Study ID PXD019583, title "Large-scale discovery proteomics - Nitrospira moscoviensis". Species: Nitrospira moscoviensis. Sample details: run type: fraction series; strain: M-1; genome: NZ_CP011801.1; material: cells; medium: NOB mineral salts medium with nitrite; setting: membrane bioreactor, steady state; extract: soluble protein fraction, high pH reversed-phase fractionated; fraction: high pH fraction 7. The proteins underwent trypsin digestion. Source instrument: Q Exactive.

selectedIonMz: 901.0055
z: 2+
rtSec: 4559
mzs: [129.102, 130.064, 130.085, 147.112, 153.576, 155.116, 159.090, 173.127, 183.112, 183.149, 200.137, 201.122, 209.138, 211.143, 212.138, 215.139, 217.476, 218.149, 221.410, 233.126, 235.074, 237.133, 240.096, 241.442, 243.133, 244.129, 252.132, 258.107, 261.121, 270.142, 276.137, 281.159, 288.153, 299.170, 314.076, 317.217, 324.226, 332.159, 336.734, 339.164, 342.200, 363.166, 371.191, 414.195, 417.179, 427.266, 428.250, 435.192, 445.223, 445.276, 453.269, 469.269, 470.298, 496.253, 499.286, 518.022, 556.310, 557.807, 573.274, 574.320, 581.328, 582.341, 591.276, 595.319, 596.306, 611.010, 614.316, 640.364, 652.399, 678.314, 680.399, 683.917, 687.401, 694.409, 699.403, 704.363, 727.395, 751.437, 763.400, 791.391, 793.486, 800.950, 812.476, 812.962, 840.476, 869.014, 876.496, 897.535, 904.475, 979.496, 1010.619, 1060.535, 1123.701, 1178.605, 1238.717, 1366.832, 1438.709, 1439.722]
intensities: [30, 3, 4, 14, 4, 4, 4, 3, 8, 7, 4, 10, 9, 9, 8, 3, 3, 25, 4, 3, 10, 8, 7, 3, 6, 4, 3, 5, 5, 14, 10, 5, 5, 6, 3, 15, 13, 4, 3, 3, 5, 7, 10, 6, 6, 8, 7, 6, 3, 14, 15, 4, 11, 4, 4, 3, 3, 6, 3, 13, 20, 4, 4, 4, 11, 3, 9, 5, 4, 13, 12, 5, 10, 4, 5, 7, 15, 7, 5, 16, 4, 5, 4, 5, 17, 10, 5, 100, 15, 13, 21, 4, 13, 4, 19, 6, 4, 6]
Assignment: ISSM(ox)KDLLPILEQVAK - 99%
Modifications: oxidation on M4
Calculated mass: 1800.0067 Da
Mass error: -5.7 ppm
Intensity explained: 74%
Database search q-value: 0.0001
Annotated peaks: 129.102 (y1-H2O); 130.085 (y1-NH3); 147.112 (y1); 173.127 (a2); 183.112 (b2-H2O); 183.149 (LP-CO internal); 200.137 (y2-H2O); 201.122 (b2); 211.143 (LP internal); 215.139 (LE-CO internal); 218.149 (y2); 235.074 (SM(ox) internal); 240.096 (EQ-H2O internal); 243.133 (LE internal); 244.129 (KD internal); 258.107 (EQ internal); 270.142 (b3-H2O); 276.137 (M(ox)K internal); 288.153 (b3); 299.170 (QVA internal); 317.217 (y3); 324.226 (LLP internal); 342.200 (DLL internal); 363.166 (SM(ox)K internal); 371.191 (b4-CH4SO); 417.179 (b4-H2O); 427.266 (y4-H2O); 428.250 (y4-NH3); 435.192 (b4); 445.276 (y4); 453.269 (PILE internal); 470.298 (KDLL internal); 499.286 (b5-CH4SO); 556.310 (y5-H2O); 557.807 (b10++); 574.320 (y5); 581.328 (PILEQ internal); 614.316 (b6-CH4SO); 678.314 (b6); 680.399 (PILEQV internal); 683.917 (y12++); 687.401 (y6); 727.395 (b7-CH4SO); 763.400 (a7); 791.391 (b7); 800.950 (y14++); 840.476 (b8-CH4SO); 897.535 (y8); 904.475 (b8); 1010.619 (y9); 1123.701 (y10); 1238.717 (y11); 1366.832 (y12)